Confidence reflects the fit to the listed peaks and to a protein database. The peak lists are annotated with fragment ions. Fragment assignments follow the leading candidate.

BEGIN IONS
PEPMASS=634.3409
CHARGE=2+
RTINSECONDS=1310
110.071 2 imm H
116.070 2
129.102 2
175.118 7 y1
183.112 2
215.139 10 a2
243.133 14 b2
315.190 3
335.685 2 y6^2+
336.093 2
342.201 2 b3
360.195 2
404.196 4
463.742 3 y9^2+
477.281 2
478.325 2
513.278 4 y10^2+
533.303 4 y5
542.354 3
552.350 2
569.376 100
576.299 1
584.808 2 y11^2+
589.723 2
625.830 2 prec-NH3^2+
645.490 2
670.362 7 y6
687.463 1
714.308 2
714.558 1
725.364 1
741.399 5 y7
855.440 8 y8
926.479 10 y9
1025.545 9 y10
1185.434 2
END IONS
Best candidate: VE[Methyl]VANAHTAVSR (fairly high, 90%)
Precursor error: -0.6 ppm; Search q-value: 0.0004

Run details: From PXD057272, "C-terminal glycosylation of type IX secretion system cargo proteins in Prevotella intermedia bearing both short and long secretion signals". In terms of species, the sample is from Prevotella intermedia ATCC 25611 = DSM 20706. Sample conditions: strain: ATCC 25611; medium: brain-heart infusion and tryptic soy broth with hemin, vitamin K and cysteine; time: 24 h growth. Protein digestion was performed with trypsin. Spectrometer: Orbitrap Fusion Lumos.